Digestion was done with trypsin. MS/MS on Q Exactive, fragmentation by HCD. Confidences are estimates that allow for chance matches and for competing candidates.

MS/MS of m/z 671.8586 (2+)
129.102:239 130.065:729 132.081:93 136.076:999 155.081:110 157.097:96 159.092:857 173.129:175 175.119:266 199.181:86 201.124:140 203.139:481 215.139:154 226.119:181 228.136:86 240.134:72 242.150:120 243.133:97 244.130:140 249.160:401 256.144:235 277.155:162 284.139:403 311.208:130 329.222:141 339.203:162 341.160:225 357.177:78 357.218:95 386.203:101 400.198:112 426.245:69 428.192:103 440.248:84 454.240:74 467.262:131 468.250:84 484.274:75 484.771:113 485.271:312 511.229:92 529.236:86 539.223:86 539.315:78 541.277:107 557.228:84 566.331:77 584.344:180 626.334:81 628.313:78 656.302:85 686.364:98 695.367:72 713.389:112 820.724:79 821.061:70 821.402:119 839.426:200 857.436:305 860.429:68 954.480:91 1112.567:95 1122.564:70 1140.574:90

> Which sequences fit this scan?
VGSIQVESGPWLA
Estimated probability: 99%
Could also be: none found

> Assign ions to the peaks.
129.102 [a2], 157.097 [b2], 159.092 [immonium W], 203.139 [y2], 226.119 [b3-H2O], 244.130 [b3], 329.222 [a4], 339.203 [b4-H2O], 341.160 [internal GPW], 357.177 [internal QVE], 357.218 [b4], 386.203 [internal GSIQ], 428.192 [internal SGPW], 467.262 [b5-H2O], 468.250 [b5-NH3], 485.271 [b5], 566.331 [b6-H2O], 584.344 [b6], 695.367 [b7-H2O], 713.389 [b7], 839.426 [b9-H2O], 857.436 [b9], 954.480 [b10], 1122.564 [b11-H2O], 1140.574 [b11]